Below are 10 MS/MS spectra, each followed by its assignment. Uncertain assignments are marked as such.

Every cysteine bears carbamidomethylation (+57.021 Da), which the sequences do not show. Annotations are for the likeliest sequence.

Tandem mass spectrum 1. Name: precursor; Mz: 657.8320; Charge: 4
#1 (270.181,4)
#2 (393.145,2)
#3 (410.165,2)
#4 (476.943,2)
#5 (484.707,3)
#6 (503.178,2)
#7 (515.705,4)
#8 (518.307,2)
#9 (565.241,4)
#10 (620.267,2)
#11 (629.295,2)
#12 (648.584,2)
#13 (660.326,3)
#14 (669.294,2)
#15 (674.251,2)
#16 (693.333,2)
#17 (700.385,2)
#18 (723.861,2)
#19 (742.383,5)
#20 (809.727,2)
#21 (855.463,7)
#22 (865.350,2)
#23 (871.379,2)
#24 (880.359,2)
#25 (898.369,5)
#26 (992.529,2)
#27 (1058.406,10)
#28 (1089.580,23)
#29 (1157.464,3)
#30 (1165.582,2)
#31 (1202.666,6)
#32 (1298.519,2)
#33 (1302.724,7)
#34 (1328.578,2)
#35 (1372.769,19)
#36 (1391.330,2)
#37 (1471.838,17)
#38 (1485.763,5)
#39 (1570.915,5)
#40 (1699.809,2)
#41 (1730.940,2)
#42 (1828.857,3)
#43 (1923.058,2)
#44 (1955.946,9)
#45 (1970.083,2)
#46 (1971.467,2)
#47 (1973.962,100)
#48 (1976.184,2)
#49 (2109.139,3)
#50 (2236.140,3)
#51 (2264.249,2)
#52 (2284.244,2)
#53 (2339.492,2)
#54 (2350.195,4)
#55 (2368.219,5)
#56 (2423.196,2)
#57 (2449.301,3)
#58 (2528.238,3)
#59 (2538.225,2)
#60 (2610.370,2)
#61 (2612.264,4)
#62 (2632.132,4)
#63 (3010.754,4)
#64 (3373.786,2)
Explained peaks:
ion	m/z
y7	629.295
y8	742.383
y9	855.463
y10	992.529
y11	1089.580
y12	1202.666
y14	1372.769
y15	1471.838
y16	1570.915
y17	1730.940
y20	2109.139
b6 2+	393.145
b7	898.369
b8	1058.406
b9	1157.464
y22-NH3	2350.195
b7-H2O	880.359
b10-NH3 2+	620.267
internal VVA	270.181
Sequence: TCEEHQLCVVAVLPHILDT(-h2o)GAAGR
Posterior probability: 60%
Other possibilities: TCEEHQLCVVAVLPHILD(-h2o)TGAAGR (25%)
The doubt is over which residue is modified.

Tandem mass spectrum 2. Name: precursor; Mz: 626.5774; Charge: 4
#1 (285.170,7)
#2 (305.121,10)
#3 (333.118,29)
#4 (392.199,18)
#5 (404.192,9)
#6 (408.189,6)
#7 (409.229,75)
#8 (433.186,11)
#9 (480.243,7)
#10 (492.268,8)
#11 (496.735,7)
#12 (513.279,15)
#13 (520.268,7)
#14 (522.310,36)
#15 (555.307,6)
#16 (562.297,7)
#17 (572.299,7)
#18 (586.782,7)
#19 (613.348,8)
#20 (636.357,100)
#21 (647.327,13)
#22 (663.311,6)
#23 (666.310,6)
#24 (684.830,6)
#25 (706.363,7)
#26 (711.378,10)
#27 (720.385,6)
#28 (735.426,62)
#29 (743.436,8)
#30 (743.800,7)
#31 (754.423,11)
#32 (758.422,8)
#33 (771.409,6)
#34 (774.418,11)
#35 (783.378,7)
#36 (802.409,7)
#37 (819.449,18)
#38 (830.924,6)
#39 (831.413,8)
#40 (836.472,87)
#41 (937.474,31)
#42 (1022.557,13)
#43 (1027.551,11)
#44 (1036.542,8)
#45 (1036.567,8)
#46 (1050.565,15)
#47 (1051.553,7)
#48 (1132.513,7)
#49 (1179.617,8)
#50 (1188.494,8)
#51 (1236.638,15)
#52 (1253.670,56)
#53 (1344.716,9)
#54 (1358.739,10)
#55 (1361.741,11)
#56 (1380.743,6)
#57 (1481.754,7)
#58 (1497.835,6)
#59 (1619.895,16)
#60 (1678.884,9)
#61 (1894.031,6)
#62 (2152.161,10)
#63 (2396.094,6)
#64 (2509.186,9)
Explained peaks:
ion	m/z
y3	409.229
y4	522.310
y5	636.357
y6	735.426
y7	836.472
y8	1022.557
y11	1361.741
y17 2+	1036.567
b3	333.118
b12 2+	684.830
b13	1481.754
y3-NH3	392.199
y7-NH3	819.449
y11-NH3	1344.716
y13-H2O 2+	771.409
y14-H2O	1678.884
y17-H2O 2+	1027.551
a3	305.121
internal YVLH	513.279
Sequence: GGW(diox)VYVLHPTPELWTVNLPHR
Posterior probability: 85%
PTMs: dioxidation on W3

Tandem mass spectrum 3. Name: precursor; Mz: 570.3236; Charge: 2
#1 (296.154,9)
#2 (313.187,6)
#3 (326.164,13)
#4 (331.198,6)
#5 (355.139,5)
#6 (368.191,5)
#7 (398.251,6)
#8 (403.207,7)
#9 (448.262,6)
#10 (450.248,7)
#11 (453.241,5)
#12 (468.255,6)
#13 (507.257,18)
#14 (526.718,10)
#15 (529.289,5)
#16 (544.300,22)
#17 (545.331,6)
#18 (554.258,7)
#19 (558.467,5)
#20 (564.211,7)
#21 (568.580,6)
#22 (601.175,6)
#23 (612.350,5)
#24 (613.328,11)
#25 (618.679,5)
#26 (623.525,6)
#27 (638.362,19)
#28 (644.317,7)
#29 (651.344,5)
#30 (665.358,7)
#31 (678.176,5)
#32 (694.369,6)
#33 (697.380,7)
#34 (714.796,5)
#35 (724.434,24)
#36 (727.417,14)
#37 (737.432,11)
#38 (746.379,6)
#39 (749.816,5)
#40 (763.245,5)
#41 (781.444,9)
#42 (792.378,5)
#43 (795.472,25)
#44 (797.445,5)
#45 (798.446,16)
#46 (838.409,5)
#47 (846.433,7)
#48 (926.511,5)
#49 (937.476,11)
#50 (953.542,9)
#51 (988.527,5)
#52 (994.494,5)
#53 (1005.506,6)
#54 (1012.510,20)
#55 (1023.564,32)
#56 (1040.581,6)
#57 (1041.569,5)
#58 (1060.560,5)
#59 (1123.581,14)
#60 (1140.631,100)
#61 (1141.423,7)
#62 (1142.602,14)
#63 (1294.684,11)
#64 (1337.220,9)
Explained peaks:
ion	m/z
y6	724.434
y7	795.472
y9	953.542
y10	1040.581
Sequence: VSSAALVEVHK
Posterior probability: 85%
PTMs: none
Peptide ends: one end was not made by the enzyme

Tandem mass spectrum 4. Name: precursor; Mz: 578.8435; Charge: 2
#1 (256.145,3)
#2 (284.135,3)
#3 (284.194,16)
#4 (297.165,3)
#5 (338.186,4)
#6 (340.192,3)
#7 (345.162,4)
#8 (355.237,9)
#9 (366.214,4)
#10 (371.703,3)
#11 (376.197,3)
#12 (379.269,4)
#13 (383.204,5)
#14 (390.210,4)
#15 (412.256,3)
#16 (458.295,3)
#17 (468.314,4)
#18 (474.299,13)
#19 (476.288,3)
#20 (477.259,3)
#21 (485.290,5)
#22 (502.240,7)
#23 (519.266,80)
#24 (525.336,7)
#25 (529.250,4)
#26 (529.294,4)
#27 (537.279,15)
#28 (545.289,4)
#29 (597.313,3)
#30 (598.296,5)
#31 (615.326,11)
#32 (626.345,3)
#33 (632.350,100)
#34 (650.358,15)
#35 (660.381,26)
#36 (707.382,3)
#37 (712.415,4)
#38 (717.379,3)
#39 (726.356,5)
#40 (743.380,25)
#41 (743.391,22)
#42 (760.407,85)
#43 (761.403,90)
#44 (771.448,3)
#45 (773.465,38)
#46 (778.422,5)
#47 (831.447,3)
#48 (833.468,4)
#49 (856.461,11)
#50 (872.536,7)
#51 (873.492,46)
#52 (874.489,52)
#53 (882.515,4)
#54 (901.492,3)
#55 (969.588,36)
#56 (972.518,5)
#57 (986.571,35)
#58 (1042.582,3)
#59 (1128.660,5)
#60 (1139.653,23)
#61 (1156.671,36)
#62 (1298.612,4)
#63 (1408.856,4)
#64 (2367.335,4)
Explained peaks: nothing assigned
Sequence: none found

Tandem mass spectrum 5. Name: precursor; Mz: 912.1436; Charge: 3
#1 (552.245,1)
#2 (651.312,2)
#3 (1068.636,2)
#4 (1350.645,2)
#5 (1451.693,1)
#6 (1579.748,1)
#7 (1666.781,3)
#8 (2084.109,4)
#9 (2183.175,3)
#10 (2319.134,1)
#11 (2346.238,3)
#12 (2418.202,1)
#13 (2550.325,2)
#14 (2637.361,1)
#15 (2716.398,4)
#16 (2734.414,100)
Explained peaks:
ion	m/z
y10	1068.636
y20	2084.109
y21	2183.175
y22	2346.238
y24	2550.325
y25	2637.361
b5	552.245
b6	651.312
b13	1350.645
b14	1451.693
b15	1579.748
b16	1666.781
b22	2319.134
b23	2418.202
parent	2734.414
Sequence: PSGFYVGSYVHGVTQSPSLQNLVLGK
Posterior probability: 90%
PTMs: none
Peptide ends: one end was not made by the enzyme

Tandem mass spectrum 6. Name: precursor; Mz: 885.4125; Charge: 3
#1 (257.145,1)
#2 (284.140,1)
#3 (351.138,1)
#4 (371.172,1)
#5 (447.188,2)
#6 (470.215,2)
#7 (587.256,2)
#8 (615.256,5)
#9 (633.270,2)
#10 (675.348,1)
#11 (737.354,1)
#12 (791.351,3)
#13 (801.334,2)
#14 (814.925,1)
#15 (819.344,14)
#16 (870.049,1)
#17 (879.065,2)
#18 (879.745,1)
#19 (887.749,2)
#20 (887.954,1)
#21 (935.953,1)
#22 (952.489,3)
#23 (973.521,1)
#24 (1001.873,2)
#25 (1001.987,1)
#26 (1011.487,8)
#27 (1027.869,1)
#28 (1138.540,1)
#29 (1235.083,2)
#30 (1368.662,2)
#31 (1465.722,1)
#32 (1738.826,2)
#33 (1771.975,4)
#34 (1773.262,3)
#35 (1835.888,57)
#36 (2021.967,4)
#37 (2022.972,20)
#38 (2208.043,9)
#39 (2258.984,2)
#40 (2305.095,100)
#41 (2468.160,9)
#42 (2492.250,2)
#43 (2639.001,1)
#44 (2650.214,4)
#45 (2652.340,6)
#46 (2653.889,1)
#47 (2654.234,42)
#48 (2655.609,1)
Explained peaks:
ion	m/z
y8	952.489
y12	1465.722
y14	1738.826
y15	1835.888
y16	2021.967
y16 2+	1011.487
y17	2208.043
y18	2305.095
y19	2468.160
b4	447.188
b5	633.270
b6	819.344
b5-H2O	615.256
b6-H2O	801.334
a6	791.351
parent-NH3 3+	879.745
parent	2654.234
internal PW	284.140
internal PCL	371.172
internal PWW	470.215
Sequence: EGYPWWPCLVYNHPFDGTFIR
Posterior probability: 90%
PTMs: only the fixed ones
Peptide ends: one end was not made by the enzyme

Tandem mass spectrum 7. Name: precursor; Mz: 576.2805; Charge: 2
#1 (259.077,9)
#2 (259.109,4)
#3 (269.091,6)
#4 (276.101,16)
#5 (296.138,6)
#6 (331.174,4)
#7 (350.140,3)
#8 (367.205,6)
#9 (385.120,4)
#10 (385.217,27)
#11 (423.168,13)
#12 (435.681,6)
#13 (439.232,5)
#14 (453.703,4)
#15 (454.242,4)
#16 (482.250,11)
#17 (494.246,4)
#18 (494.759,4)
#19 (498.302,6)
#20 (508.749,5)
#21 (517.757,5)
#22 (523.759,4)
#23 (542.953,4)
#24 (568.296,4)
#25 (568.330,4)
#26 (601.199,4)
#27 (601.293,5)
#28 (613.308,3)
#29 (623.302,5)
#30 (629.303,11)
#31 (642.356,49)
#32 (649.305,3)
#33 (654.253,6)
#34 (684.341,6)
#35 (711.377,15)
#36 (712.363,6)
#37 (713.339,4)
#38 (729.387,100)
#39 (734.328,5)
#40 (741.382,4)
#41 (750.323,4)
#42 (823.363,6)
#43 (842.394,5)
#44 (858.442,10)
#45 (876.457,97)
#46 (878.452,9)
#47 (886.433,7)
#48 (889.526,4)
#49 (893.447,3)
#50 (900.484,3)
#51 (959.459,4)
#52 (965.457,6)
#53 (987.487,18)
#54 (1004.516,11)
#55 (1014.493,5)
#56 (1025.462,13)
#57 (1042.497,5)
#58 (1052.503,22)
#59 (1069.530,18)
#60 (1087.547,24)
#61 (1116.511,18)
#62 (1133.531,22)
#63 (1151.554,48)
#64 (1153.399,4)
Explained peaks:
ion	m/z
y3	385.217
y4	498.302
y6	642.356
y7	729.387
y8	876.457
y9	1004.516
b2	276.101
b3	423.168
b6	654.253
y3-H2O	367.205
y7-H2O	711.377
y7-NH3	712.363
y8-H2O	858.442
y9-NH3	987.487
y9-NH3 2+	494.246
b2-NH3	259.077
parent	1151.554
internal SLHT	439.232
Sequence: M(ox)QFSGSLHTK
Posterior probability: 99%
PTMs: oxidation on M1
Peptide ends: one end was not made by the enzyme

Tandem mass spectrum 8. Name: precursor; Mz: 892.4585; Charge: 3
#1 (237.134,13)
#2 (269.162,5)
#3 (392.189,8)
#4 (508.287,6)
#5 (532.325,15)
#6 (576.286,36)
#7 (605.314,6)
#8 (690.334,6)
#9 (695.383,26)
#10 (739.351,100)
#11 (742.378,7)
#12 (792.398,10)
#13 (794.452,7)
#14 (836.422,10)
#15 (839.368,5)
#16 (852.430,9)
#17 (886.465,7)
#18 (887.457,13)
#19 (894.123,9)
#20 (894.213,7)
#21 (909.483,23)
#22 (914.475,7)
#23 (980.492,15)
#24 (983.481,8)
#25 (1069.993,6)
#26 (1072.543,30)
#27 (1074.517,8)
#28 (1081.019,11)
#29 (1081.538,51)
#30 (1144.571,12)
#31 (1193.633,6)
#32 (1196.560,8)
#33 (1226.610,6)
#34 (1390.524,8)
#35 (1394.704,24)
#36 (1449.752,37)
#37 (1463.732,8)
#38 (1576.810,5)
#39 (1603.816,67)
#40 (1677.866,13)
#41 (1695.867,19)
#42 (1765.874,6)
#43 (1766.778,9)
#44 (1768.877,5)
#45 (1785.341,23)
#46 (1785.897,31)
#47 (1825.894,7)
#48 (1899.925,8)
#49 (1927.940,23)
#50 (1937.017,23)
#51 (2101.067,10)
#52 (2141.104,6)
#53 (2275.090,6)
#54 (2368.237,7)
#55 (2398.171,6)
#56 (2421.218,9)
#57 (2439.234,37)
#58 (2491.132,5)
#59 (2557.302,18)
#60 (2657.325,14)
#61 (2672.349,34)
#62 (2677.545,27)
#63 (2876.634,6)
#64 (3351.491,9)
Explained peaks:
ion	m/z
y5	576.286
y6	739.351
y7	852.430
y8	980.492
y9	1081.538
y13	1449.752
y15	1603.816
y22	2439.234
b2	237.134
b5	532.325
b6	695.383
b7	794.452
b8	909.483
b9	1072.543
b11	1226.610
b13	1394.704
b16	1695.867
b18	1937.017
y22-H2O	2421.218
b14-H2O	1463.732
b15-H2O	1576.810
b16-H2O	1677.866
Sequence: HVPVVYVDYPGPASLTQIYGT(-h2o)FNR
Posterior probability: 80%

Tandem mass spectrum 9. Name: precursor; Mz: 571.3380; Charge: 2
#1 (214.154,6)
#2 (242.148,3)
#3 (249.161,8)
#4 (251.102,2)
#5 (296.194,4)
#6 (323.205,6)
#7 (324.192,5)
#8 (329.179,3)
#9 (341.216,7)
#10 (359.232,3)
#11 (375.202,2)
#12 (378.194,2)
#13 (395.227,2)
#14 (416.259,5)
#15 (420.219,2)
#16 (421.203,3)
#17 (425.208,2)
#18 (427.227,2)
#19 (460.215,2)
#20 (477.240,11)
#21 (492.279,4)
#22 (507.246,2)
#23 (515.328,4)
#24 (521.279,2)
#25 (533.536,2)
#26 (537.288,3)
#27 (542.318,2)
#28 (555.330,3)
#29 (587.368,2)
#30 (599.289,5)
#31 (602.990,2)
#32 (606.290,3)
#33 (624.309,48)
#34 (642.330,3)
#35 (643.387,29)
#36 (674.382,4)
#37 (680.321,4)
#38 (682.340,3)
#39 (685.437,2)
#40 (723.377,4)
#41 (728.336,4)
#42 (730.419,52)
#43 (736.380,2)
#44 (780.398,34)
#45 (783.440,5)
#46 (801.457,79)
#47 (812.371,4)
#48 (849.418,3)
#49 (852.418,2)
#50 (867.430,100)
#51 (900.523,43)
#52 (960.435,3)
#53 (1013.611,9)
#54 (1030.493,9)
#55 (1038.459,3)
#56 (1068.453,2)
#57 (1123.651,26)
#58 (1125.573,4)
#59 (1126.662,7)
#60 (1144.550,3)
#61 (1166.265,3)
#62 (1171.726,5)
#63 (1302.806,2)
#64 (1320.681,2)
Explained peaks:
ion	m/z
y3	416.259
y4	515.328
y6	643.387
y7	730.419
y8	801.457
y9	900.523
y10	1013.611
b2	242.148
b3	341.216
y8-H2O	783.440
b3-H2O	323.205
b3-NH3	324.192
b4-NH3	395.227
a2	214.154
Sequence: QLVASGAVQLR
Posterior probability: 99%
PTMs: none
Peptide ends: one end was not made by the enzyme

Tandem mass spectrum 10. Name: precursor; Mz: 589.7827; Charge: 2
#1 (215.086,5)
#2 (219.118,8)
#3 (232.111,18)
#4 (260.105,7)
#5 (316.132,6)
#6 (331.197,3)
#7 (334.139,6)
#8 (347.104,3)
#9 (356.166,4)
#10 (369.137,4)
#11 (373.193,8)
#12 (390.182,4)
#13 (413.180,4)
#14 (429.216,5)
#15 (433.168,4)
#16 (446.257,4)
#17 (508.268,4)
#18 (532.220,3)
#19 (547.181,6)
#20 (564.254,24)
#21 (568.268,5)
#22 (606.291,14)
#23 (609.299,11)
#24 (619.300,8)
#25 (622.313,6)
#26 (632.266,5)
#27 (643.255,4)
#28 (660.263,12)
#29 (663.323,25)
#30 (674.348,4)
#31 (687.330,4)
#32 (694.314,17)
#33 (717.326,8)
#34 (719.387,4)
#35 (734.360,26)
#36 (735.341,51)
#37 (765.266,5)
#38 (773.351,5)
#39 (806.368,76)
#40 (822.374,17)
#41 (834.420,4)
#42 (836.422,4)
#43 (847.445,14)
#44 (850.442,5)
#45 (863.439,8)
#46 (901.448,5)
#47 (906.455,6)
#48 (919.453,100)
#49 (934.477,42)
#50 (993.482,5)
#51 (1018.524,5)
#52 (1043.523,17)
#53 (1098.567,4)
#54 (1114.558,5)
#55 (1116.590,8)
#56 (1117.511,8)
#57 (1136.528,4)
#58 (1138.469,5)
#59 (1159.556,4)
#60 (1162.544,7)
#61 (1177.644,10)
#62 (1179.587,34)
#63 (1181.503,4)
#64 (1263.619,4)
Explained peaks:
ion	m/z
y4	446.257
y5	606.291
y6	735.341
y7	806.368
y8	919.453
y9	1018.524
b2	260.105
b3	373.193
y6-H2O	717.326
y8-H2O	901.448
a2	232.111
internal ECG	347.104
Sequence: CVIAECGELK
Posterior probability: 99%
PTMs: only the fixed ones
Peptide ends: one end was not made by the enzyme

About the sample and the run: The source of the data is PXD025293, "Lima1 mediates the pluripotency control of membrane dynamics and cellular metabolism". The sample was taken from Mus musculus. Enzymatic digestion was performed using trypsin. The peptides were measured on timsTOF Pro. Fragments with a clear isotope pattern were recalculated as singly charged ions.